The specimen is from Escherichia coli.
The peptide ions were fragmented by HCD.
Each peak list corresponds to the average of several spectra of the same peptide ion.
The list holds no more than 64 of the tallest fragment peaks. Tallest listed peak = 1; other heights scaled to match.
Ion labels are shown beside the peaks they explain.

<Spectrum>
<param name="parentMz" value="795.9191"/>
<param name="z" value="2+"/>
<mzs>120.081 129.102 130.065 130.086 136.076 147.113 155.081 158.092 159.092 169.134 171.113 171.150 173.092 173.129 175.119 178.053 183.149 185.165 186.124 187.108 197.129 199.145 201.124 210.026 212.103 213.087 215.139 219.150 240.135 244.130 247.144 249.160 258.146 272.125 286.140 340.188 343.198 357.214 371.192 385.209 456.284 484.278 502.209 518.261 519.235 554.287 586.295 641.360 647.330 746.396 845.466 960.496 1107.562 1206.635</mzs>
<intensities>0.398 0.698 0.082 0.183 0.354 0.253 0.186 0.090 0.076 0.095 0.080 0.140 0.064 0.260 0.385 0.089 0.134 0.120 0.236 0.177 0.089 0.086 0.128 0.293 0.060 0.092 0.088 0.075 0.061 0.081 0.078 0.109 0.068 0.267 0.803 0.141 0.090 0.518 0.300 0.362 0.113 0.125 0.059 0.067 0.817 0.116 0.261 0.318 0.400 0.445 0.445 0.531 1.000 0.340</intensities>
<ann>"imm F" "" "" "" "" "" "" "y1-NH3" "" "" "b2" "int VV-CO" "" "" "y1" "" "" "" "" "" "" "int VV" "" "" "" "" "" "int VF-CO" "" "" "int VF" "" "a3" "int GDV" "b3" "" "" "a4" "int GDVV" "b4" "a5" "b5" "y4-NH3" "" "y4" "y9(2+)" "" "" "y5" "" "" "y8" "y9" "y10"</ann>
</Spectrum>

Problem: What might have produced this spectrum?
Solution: IGDVVFDVVKPC[Carbamidomethyl]SR 99%

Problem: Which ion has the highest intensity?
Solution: mz=1107.562; ion=y9; description=the last 9 residues (FDVVKPCSR), charge 1+

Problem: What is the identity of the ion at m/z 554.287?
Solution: The ion y9(2+) accounts for m/z 554.287: the last 9 residues (FDVVKPCSR), charge 2+.

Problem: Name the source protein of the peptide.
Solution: Uncharacterized protein YcbX (ycbX, P75863), residues 193 to 206.